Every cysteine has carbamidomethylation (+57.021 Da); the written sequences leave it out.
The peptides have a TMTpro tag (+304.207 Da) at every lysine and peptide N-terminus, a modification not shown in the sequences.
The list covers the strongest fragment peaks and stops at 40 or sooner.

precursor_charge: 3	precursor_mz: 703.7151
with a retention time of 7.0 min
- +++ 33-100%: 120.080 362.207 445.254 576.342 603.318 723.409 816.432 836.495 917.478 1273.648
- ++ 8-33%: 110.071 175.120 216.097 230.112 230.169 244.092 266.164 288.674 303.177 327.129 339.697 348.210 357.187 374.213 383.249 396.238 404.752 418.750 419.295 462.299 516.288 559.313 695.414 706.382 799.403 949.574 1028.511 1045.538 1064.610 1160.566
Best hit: R(cit)NFILDQTNVSAAAQR - fairly high
PTMs: citrullination on R1; Calculated monoisotopic mass: 2108.1299 Da; Mass error: -3.0 ppm; Bonds covered: 14 of 15; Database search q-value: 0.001; Protein match: Heterogeneous nuclear ribonucleoprotein U (HNRNPU, Q00839); Residues: 575-590; Organism: Homo sapiens; Observed mass: 2108.123 Da; Order taken from the database: N9-V10
What each peak is:
- 120.080: Imm-F
- 175.120: y1
- 216.097: internal TN
- 230.112: internal QT
- 244.092: internal DQ
- 288.674: b2^2
- 303.177: y2
- 357.187: y3-17
- 362.207: b3^2
- 374.213: y3
- 418.750: b4^2
- 445.254: y4
- 462.299: b1
- 516.288: y5
- 559.313: b2-17
- 576.342: b2
- 603.318: y6
- 695.414: a3
- 706.382: b3-17
- 723.409: b3
- 799.403: y8-17
- 816.432: y8
- 836.495: b4
- 917.478: y9
- 949.574: b5
- 1028.511: y10-17
- 1045.538: y10
- 1064.610: b6
- 1160.566: y11
- 1273.648: y12

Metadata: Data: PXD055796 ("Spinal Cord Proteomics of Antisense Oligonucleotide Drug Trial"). Sample from Homo sapiens. Sample conditions: run type: fraction series; material: spinal cord tissue; extract: high-pH reversed-phase peptide fraction; fraction: 86. Digestion was done with trypsin. Recorded with HCD fragmentation (instrument: Orbitrap Astral).